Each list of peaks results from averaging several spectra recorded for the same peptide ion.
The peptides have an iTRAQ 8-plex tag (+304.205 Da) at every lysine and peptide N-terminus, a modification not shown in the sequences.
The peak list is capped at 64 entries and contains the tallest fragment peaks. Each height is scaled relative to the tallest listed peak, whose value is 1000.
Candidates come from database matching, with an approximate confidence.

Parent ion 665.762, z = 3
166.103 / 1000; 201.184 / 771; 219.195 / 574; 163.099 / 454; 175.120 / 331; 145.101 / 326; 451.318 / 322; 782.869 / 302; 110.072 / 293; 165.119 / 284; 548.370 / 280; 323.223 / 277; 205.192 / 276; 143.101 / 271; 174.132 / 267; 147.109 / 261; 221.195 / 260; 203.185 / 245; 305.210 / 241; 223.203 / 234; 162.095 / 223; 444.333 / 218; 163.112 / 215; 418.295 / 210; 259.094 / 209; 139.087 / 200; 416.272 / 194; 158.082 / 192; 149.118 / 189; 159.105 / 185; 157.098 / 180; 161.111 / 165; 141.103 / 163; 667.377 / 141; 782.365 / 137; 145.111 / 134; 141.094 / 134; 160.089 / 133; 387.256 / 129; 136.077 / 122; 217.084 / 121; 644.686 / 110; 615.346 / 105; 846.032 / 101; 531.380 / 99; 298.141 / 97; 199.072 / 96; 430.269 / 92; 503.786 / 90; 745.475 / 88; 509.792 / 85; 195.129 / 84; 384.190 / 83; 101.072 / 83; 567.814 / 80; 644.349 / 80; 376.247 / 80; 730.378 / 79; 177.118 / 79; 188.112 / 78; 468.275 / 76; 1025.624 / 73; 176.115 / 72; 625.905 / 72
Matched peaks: intact tag (305.210); b1 (418.295); y1 (451.318); b2 (531.380); y2 (548.370); y6^2 (625.905); b4 (745.475)
Assignment: LLVDGVNKPK
Probability: 0.90
Runners-up: nothing close
Modifications: only the fixed ones
Elemental formula: C70[13C]21H159N22[15N]3O23
Protein: Xaa-Pro dipeptidase (pepQ, P21165)
Residues the ladder does not order: V3-D4, G5-K8

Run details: Sample source (organism): Escherichia coli. Fragmentation was carried out by HCD.